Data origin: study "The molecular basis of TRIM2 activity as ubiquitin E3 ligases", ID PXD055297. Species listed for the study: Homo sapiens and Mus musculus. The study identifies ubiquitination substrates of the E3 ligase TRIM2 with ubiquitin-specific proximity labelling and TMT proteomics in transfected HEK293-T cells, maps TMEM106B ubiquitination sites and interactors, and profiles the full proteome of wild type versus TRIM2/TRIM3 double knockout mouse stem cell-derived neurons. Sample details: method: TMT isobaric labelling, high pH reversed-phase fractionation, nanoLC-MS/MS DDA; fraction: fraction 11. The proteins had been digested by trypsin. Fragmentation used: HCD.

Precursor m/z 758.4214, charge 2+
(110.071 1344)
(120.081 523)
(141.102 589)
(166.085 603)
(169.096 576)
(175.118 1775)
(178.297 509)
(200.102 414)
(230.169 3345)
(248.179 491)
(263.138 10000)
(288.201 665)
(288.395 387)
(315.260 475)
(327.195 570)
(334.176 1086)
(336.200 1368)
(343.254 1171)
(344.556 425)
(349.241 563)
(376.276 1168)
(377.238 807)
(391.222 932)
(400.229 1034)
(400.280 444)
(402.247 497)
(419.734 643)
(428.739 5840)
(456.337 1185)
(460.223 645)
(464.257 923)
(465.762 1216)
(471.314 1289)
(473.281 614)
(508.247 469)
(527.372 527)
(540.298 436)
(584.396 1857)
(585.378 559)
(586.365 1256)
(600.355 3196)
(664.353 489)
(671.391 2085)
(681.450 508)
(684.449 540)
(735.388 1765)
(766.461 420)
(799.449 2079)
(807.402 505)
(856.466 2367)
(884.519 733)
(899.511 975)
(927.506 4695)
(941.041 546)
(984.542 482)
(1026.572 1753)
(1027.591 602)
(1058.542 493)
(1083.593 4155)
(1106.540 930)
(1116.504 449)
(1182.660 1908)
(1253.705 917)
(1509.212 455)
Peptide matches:
#1 (+229.16)-GLAEAQGAVGVAPF: 99%
Modifications: a TMT 6/10/11-plex tag on the N-terminus
Calculated monoisotopic mass: 1514.8296 Da
Mass error: -0.9 ppm
Bond coverage: 12 of 13
Neutral mass: 1514.828 Da
Peptide ends: one end was not made by the enzyme
Residues whose order the peaks leave open: G1-L2
Assigned peaks:
| m/z | ion |
|---|---|
| 263.138 | y2 |
| 927.506 | b8 |
| 1083.593 | b10 |
| 230.169 | whole tag |
| 600.355 | b4 |
| 856.466 | b7 |
| 671.391 | b5 |
| 799.449 | b6 |
| 1182.660 | b11 |
| 1026.572 | b9 |
| 471.314 | b3 |
| 334.176 | y3 |
| 899.511 | a8 |
| 1253.705 | b12 |
| 166.085 | y1 |
| 141.102 | internal-AP-CO |
| 169.096 | internal-AP |
| 120.081 | imm. F |
| 400.280 | b2 |
| 200.102 | internal-AQ |